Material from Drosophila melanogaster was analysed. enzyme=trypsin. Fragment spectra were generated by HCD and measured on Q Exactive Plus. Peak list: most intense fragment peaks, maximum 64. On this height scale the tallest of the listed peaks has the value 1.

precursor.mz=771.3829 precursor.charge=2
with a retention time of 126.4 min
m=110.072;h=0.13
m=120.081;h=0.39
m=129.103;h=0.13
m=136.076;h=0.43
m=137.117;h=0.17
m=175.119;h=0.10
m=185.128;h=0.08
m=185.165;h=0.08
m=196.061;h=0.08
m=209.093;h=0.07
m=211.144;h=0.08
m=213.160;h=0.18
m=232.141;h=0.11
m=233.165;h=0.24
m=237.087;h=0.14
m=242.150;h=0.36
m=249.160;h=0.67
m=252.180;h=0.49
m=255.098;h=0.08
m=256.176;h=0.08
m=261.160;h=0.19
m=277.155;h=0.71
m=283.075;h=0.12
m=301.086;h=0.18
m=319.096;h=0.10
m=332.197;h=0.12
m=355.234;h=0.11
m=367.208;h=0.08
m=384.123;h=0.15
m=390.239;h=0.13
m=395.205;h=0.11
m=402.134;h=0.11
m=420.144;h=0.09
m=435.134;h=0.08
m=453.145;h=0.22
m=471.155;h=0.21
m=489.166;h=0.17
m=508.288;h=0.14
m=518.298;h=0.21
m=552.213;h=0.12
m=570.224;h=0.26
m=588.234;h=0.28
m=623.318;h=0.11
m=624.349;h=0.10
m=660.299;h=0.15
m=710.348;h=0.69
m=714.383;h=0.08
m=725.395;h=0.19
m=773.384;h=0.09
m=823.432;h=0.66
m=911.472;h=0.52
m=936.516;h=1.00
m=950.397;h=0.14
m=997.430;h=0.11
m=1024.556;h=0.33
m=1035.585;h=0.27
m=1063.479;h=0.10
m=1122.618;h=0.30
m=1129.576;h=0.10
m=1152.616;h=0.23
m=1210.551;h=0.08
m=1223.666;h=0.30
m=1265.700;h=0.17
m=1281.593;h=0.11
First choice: [Acetyl]-EM[Oxidation]TSVLISDLYGR (confidence 0.80); else another sequence or form (confidence 0.20)
Measured neutral mass: 1540.751 Da
Assignments:
936.516: y8
710.348: y6
823.432: y7
136.076: imm Y
1122.618: y10
1223.666: y11
588.234: b5-H2O
1035.585: y9
518.298: y9^2+
301.086: b2-H2O
489.166: b4-H2O
508.288: y4
623.318: y5
402.134: b3-H2O
395.205: y3
232.141: y2
319.096: b2
175.119: y1
420.144: b3
255.098: b2-CH4SO